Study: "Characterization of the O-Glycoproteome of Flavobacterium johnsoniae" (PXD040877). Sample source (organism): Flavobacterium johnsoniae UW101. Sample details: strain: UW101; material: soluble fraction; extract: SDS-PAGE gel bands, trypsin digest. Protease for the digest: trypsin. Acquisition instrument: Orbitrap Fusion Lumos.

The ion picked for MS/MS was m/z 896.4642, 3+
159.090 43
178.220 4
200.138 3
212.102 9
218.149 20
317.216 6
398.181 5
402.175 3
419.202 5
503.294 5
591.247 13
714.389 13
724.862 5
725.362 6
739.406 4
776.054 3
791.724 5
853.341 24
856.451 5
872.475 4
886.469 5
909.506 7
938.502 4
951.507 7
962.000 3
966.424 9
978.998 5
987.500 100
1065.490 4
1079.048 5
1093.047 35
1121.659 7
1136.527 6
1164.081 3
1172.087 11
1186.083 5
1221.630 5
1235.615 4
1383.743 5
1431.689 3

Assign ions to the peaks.
b18(2+): 987.500
imm(W): 159.090
b20(2+): 1093.047
b7: 853.341
y2: 218.149
b5: 591.247
y6: 714.389
internal PN: 212.102
b8: 966.424
y17-NH3(2+): 909.506
y3: 317.216
b13(2+) 13C: 725.362
b10: 1136.527
y4: 503.294
internal PNW: 398.181
b21(2+): 1186.083
b13(2+): 724.862
b3: 419.202
b16(2+): 886.469
b9: 1065.490
y2-H2O: 200.138
b3-NH3: 402.175
b13-NH3: 1431.689

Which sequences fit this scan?
FDRGDFDLVAVGRPLLSDPNWVAK 0.99

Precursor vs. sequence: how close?
From the calculated m/z, 896.4695, an error of -5.9 ppm follows.

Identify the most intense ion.
For m/z 987.500, the assignment is b18(2+): the first 18 residues (FDRGDFDLVAVGRPLLSD), charge 2+.

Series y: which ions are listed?
y2, y3, y4 and y6.